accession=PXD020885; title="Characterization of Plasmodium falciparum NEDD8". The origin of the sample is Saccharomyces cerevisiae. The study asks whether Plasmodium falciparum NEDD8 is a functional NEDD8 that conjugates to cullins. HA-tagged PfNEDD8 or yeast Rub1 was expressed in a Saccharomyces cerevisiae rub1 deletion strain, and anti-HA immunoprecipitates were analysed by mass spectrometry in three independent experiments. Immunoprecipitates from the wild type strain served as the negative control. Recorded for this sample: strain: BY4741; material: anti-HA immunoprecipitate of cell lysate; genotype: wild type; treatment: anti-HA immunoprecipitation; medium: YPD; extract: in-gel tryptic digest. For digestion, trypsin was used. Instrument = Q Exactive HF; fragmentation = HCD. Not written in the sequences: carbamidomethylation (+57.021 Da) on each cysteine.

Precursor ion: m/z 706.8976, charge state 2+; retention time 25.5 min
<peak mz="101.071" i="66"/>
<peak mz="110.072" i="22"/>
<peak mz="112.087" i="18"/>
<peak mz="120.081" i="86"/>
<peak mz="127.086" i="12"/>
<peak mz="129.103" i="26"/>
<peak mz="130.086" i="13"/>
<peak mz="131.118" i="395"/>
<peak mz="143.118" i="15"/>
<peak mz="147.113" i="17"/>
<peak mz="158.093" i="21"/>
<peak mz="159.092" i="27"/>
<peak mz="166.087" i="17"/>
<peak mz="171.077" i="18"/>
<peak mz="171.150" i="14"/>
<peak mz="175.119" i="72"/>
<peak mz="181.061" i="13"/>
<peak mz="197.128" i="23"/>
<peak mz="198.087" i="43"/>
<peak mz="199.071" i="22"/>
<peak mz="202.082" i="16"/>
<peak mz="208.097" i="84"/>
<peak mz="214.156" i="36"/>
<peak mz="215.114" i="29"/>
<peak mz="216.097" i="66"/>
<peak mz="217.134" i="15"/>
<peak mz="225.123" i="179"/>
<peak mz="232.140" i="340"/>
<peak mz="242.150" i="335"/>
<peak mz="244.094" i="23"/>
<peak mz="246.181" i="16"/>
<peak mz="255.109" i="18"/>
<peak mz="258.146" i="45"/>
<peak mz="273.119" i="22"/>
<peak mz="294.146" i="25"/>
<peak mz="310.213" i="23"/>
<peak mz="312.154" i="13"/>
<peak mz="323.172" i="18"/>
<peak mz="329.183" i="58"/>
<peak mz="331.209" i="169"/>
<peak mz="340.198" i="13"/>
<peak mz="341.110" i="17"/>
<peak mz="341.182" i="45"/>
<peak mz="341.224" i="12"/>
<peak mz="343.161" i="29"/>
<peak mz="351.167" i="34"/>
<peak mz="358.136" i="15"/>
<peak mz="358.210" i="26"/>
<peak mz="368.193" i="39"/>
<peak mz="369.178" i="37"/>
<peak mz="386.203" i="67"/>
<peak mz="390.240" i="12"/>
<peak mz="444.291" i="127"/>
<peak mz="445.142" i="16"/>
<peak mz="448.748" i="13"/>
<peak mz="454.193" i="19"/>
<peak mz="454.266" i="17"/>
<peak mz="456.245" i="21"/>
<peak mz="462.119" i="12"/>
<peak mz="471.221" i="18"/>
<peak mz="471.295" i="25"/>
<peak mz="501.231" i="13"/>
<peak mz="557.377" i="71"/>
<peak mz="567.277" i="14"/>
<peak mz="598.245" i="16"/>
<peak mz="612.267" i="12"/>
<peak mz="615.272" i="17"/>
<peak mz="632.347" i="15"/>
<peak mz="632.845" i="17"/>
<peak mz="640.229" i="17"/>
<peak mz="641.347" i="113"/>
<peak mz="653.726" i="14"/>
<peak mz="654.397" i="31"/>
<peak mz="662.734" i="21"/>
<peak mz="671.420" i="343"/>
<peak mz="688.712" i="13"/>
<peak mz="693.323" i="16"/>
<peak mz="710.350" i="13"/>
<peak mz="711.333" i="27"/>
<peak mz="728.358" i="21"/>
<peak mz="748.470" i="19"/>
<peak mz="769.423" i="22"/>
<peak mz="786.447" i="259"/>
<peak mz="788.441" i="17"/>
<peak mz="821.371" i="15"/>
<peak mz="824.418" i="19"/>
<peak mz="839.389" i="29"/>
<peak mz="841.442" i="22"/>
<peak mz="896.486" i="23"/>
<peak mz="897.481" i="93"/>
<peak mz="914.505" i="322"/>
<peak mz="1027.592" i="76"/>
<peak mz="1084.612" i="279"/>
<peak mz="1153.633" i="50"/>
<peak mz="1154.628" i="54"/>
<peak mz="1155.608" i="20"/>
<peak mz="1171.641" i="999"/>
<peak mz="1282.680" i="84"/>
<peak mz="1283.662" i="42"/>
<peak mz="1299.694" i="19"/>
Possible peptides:
- IQSGLQDNLLVGR [0.99]
Modified residues: none | Molecular formula: C60H105N19O20 | Monoisotopic mass: 1411.7783 Da | Backbone bonds with an ion: 12 of 12 | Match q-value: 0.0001 | From protein: Manganese resistance protein MNR2 (MNR2, P35724) | Residues: 381-393 | Stretches of unproven order: none
Fragment matches: 101.071 (imm(Q)), 112.087 (imm(R-NH3)), 158.093 (y1-NH3), 175.119 (y1), 198.087 (int. QS-H2O), 214.156 (a2), 215.114 (y2-NH3), 216.097 (int. QS), 225.123 (b2-NH3), 232.140 (y2), 242.150 (b2), 244.094 (int. QD), 255.109 (int. QSG-H2O), 258.146 (int. SGL), 273.119 (int. QSG), 312.154 (b3-NH3), 329.183 (b3), 331.209 (y3), 343.161 (int. DNL), 358.136 (int. QDN), 358.210 (a4), 368.193 (b4-H2O), 369.178 (b4-NH3), 386.203 (b4), 444.291 (y4), 448.748 (y8-H2O(2+)), 456.245 (int. DNLL), 471.221 (int. LQDN), 557.377 (y5), 641.347 (y12-H2O(2+)), 654.397 (y6-NH3), 671.420 (y6), 769.423 (y7-NH3), 786.447 (y7), 839.389 (b8-NH3), 896.486 (y8-H2O), 897.481 (y8-NH3), 914.505 (y8), 1027.592 (y9), 1084.612 (y10), 1153.633 (y11-H2O), 1154.628 (y11-H2O M+1), 1171.641 (y11), 1282.680 (y12-NH3), 1299.694 (y12)